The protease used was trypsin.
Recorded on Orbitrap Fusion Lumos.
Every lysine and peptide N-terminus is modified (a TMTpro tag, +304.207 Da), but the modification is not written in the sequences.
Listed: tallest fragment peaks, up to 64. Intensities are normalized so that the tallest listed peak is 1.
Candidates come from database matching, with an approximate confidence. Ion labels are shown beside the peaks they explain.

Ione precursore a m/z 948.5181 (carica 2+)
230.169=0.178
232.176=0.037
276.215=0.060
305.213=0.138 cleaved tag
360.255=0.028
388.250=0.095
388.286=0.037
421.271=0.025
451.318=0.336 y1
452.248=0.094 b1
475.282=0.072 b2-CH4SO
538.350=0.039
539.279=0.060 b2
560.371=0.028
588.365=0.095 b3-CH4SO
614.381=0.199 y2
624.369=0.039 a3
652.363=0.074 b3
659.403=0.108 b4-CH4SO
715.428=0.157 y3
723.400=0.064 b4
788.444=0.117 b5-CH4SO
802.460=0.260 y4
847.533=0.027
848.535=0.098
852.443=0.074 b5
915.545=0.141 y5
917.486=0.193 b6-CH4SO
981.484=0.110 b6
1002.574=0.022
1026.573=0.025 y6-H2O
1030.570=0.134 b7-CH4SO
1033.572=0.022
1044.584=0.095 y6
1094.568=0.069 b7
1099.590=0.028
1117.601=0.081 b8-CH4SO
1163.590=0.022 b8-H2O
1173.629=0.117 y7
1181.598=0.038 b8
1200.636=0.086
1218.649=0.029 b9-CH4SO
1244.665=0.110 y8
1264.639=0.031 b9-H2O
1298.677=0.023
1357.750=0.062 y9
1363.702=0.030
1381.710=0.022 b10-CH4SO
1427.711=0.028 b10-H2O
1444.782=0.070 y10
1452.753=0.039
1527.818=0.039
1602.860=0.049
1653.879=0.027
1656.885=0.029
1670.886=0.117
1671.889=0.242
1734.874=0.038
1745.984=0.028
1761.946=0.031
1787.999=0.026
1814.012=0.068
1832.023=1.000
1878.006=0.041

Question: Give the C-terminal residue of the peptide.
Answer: Lysine, symbol K.

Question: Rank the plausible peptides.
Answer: M[+15.9949]SLAEELSTYK
Confidence: 99%

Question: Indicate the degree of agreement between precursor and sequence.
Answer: Since the calculated m/z is 948.5176, the error works out to +0.5 ppm.

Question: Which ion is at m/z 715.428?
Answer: m/z 715.428 is due to y3, that is, the last 3 residues (TYK), charge 1+.

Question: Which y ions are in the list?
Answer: y1, y2, y3, y4, y5, y6, y7, y8, y9 and y10.

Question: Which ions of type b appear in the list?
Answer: b1, b2, b3, b4, b5, b6, b7 and b8.